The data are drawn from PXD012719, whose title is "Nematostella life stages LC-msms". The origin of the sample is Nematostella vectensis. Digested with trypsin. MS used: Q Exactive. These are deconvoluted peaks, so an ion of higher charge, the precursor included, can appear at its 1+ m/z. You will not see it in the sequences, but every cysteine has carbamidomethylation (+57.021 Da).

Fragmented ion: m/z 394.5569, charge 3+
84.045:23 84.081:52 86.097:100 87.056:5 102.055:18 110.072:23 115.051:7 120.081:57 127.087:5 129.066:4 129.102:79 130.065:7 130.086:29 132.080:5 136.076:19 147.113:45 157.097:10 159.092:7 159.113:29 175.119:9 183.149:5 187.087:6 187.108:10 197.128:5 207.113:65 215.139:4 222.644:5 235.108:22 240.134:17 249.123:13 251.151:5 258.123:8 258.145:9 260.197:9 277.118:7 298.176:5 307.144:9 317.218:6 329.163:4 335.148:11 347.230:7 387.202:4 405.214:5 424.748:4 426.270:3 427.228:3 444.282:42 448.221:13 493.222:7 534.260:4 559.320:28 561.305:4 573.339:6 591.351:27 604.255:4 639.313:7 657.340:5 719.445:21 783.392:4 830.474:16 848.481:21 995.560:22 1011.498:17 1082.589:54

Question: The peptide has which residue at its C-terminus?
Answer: Lysine, K.

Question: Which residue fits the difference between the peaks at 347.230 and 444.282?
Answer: The gap amounts to 97.052; the matching residue is proline (P) at residue mass 97.053.

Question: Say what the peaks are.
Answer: 86.10 Imm-L/I, 129.10 y1-H2O, 207.11 int SF-CO, 120.08 Imm-F, 1082.59 y9, 84.08 Imm-K-NH3, 147.11 y1, 444.28 y4, 130.09 y1-NH3, 159.11 a2, 591.35 y5, 84.05 Imm-E-H2O, 235.11 int SF, 995.56 y8, 719.45 y6, 848.48 y7, 102.06 Imm-E, 240.13 int EK-H2O, 830.47 y7-H2O, 249.12 int FE-CO, 187.11 b2, 260.20 y2, 258.15 int EK, 347.23 y3, 277.12 int FE, 573.34 y5-H2O, 222.64 y4^2, 298.18 int PSL, 405.21 int FEK, 424.75 y7^2, 387.20 int FEK-H2O, 426.27 y4-H2O

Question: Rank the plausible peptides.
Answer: VSFEKFPSLK
Confidence: 99%

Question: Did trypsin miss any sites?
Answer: Missed cleavage count: 1; located after K5.

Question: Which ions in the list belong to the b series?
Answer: b2.